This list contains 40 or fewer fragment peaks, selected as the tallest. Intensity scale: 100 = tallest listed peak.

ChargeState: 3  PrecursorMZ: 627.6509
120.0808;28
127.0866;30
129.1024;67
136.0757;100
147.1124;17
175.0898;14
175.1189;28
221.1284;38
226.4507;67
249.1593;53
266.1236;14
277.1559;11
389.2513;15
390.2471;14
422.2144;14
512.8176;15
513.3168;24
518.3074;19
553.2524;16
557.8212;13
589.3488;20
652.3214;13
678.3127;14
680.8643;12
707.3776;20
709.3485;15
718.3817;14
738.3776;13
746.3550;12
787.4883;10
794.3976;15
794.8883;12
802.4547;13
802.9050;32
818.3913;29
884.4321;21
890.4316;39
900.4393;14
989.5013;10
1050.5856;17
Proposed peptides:
1) LYEDSDDLKNWINKK (0.99)
Modifications: none; Calculated mass: 1879.9316 Da; Intensity explained: 39%; Bonds covered: 7 of 14
Peak assignments: 129.1024 = y1-H2O, 136.0757 = immonium Y, 147.1124 = y1, 249.1593 = a2, 277.1559 = b2, 389.2513 = y3, 680.8643 = y11²⁺, 738.3776 = y12²⁺, 794.3976 = y13-NH3²⁺, 802.4547 = y6, 802.9050 = y13²⁺, 884.4321 = y14²⁺
Probably mixed in: HQGVMVGMGQKDSYVGDEAQSKR (4+), giving 175.1189 = y1, 266.1236 = b2, 390.2471 = y3, 422.2144 = b4, 518.3074 = y4, 553.2524 = b5, 652.3214 = b6, 709.3485 = b7, 718.3817 = y6, 890.4316 = y8, 989.5013 = y9

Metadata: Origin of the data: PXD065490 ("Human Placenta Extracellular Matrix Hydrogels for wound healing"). Sampled organism(s): Homo sapiens. Conditions of this sample: material: decellularized placental extracellular matrix. Peptides were produced with trypsin as the protease. The experiment used Orbitrap Exploris 480 as its mass spectrometer.